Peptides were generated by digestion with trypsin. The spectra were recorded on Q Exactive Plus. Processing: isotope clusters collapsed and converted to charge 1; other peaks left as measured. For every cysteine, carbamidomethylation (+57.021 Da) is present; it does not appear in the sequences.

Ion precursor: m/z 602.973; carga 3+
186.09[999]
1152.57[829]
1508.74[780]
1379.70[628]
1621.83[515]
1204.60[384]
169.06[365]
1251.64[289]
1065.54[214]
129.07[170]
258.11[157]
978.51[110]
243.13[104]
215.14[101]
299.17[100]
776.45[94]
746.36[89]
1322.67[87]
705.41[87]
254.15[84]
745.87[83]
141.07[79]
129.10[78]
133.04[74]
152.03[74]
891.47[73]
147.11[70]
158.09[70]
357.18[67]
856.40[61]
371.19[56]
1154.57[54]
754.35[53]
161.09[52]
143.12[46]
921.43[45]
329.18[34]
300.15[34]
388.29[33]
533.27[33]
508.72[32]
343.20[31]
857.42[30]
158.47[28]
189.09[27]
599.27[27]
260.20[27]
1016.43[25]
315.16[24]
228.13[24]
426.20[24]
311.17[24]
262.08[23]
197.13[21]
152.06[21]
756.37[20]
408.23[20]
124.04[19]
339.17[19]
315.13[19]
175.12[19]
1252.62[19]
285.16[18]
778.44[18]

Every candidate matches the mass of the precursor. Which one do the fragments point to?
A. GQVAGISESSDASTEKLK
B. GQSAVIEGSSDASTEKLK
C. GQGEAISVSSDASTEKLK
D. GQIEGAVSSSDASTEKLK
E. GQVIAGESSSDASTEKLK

It is D, GQIEGAVSSSDASTEKLK.

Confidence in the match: 99%
Fragment ions: 147.11: y1+, 260.20: y2+, 388.29: y3+, 705.41: y6+, 776.45: y7+, 891.47: y8+, 978.51: y9+, 1065.54: y10+, 533.27: y10++, 1152.57: y11+, 1251.64: y12+, 1322.67: y13+, 1379.70: y14+, 1508.74: y15+, 1621.83: y16+, 186.09: b2+, 299.17: b3+, 129.10: y1-H2O+, 745.87: y15-H2O++, 746.36: y15-NH3++, 169.06: b2-NH3+, 158.09: a2+, 129.07: internal GA, 161.09: internal ST-CO, 189.09: internal ST, 215.14: internal IE-CO, 228.13: internal GAV, 243.13: internal IE, 258.11: internal EGA, 300.15: internal IEG, 315.16: internal GAVS, 357.18: internal EGAV, 371.19: internal QIE